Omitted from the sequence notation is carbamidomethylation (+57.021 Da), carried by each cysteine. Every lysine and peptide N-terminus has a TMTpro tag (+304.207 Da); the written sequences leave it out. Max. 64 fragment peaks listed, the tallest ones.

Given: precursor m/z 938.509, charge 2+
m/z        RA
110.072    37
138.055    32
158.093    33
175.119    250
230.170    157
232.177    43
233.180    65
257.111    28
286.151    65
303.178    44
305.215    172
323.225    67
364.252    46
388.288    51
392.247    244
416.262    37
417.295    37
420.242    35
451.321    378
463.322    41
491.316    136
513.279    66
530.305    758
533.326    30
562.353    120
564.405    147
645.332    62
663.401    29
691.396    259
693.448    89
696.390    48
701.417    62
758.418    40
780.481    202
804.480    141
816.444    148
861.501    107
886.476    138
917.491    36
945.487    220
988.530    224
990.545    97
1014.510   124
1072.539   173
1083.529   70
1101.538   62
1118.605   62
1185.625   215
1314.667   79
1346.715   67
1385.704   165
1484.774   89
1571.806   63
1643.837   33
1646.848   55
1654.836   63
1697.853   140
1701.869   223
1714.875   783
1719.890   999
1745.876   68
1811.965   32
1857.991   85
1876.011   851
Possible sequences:
- SVAELGEQIDNLQR | firm, 99%
Modified residues: only the fixed ones
Calculated monoisotopic mass: 1875.0022 Da
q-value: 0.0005
Precursor neutral mass: 1875.003 Da
Stretches of unproven order: none
Assigned peaks:
y1-17	158.093
y1	175.119
y2-17	286.151
y2	303.178
intact tag	305.215
a1	364.252
b1	392.247
y3	416.262
a2	463.322
b2	491.316
y4-17	513.279
y4	530.305
b3	562.353
y5	645.332
a4	663.401
b4	691.396
y6	758.418
b5	804.480
b6	861.501
y7	886.476
b7	990.545
y9	1072.539
b8	1118.605
y10	1185.625
y11	1314.667
b10	1346.715
y12	1385.704
y13	1484.774
p	1876.011

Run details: The sample was obtained from Homo sapiens. The digestion used trypsin. Source instrument: Q Exactive HF-X. Fragments with a clear isotope pattern were recalculated as singly charged ions.